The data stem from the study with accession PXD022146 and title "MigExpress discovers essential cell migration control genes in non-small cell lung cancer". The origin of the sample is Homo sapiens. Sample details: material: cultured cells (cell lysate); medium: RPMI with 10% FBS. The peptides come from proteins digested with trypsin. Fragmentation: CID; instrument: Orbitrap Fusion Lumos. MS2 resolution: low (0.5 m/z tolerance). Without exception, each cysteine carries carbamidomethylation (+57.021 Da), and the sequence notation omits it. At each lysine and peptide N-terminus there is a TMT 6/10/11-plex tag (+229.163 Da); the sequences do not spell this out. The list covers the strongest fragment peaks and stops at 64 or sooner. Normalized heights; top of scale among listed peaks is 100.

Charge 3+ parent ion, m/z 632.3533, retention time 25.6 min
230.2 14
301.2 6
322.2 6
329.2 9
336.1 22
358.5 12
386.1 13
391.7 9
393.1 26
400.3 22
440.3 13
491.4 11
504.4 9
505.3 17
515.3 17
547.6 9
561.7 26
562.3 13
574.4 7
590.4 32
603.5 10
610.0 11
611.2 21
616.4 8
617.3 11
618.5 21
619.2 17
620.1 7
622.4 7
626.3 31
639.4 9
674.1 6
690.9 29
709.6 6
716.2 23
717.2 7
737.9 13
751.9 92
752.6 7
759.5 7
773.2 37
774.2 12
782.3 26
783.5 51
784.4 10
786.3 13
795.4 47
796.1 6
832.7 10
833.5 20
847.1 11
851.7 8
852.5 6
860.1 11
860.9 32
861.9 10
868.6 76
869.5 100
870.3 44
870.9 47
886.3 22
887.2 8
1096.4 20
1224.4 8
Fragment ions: 301.2 is a1 | 329.2 is b1 | 336.1 is b4^2 | 358.5 is y6^2 | 386.1 is b2 | 393.1 is y3 | 400.3 is b5^2 | 491.4 is y9-H2O^2 | 505.3 is b7^2 | 515.3 is b3 | 561.7 is b8^2 | 590.4 is b9^2 | 619.2 is y5 | 620.1 is y5 iso1 | 626.3 is prec-H2O^3 | 639.4 is b10^2 | 690.9 is y12^2 | 716.2 is y6 | 717.2 is y6 iso1 | 751.9 is b12^2 | 773.2 is y7 | 774.2 is y7 iso1 | 782.3 is b5-NH3 | 783.5 is y14^2 | 786.3 is b13-H2O^2 | 795.4 is b13^2 | 860.9 is b14^2 | 886.3 is y8 | 887.2 is y8 iso1 | 1096.4 is y10 | 1224.4 is y11
Call: VGERQPLLGPPESMR 99%
Modifications: only the fixed ones
Precursor error: +4.4 ppm
Backbone bonds with an ion: 12 of 14
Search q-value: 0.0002
Precursor neutral mass: 1894.038 Da